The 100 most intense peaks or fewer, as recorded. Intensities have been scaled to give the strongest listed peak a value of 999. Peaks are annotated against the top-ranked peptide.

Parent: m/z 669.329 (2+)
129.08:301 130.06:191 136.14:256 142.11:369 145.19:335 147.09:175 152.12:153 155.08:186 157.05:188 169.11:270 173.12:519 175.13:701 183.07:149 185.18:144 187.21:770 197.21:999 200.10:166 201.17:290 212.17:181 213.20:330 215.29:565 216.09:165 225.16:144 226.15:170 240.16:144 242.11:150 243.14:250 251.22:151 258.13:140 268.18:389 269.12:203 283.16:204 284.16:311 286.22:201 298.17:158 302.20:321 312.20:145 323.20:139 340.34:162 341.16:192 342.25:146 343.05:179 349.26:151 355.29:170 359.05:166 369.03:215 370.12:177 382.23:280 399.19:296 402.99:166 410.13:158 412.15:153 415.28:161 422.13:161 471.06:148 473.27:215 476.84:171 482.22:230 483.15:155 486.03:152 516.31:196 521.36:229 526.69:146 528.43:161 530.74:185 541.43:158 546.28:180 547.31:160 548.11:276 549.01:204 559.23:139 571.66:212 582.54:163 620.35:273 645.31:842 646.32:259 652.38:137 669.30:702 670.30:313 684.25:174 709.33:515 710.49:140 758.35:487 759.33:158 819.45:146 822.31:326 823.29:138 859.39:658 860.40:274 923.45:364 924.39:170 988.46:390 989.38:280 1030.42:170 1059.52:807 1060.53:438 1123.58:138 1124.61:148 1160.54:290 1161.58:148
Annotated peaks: 175.13 = y1 | 312.20 = y2 | 399.19 = y3 | 546.28 = y4 | 709.33 = y5 | 355.29 = y5++ | 822.31 = y6 | 923.45 = y7 | 1123.58 = y9 | 215.29 = b2 | 286.22 = b3 | 415.28 = b4 | 516.31 = b5 | 382.23 = y3-NH3 | 197.21 = b2-H2O | 268.18 = b3-H2O | 187.21 = a2 | 258.13 = a3 | 136.14 = imm. Y | 710.49 = y5 iso1 | 823.29 = y6 iso1 | 924.39 = y7 iso1
Candidates:
#1 ITAETLYM(ox)SHR (99%)
Modifications: oxidation on M8
Theoretical neutral mass: 1336.6445 Da
Observed mass: 1336.643 Da
Stretches of unproven order: I1-T2

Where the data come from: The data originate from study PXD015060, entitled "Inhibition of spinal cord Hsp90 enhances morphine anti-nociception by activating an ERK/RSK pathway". The biological material was derived from Mus musculus. Sample conditions: material: spinal cord lysate; extract: SDS-PAGE gel slice, in-gel trypsin digest. MS used: Orbitrap Fusion Lumos. MS2 resolution: low (0.5 m/z tolerance).